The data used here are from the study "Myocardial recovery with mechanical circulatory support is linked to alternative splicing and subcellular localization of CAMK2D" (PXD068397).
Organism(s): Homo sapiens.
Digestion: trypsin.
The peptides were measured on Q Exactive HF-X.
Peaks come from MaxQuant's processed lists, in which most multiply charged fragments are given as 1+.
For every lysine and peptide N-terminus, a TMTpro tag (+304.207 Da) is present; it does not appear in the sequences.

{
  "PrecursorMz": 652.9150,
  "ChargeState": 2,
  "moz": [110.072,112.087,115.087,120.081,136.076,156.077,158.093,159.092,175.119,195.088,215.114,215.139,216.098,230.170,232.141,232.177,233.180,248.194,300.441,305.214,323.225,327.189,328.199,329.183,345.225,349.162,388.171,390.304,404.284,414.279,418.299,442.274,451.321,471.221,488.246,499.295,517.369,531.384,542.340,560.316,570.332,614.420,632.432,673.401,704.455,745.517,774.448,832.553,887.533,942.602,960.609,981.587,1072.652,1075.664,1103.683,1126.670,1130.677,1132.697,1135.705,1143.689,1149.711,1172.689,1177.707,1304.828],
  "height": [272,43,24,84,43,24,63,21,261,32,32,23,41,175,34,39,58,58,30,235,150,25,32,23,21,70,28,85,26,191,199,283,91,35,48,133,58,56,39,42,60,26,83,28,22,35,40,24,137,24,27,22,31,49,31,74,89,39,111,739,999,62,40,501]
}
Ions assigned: 1304.828 precursor, 175.119 y1, 305.214 intact tag, 418.299 b1, 887.533 y8, 390.304 a1, 632.432 b3, 158.093 y1-17, 531.384 b2, 112.087 R-17 immonium, 560.316 y5, 774.448 y7, 745.517 b4, 232.141 y2, 328.199 y3-17, 215.114 y2-17, 673.401 y6, 960.609 b6, 614.420 b3-18, 832.553 b5, 942.602 b6-18, 345.225 y3
Hits: {"ILTLSQIGR": 0.99}
PTMs: only the fixed ones; Elemental formula: C52[13C]7H106N14[15N]2O16; Monoisotopic mass: 1303.8148 Da; Precursor mass error: +0.5 ppm; Share of listed intensity explained: 31%; Bonds covered: 8 of 8; Protein: 26S proteasome non-ATPase regulatory subunit 5 (PSMD5, Q16401); Protein positions: 101-109; Organism: Homo sapiens; Neutral mass: 1303.815 Da; Residues the ladder does not order: none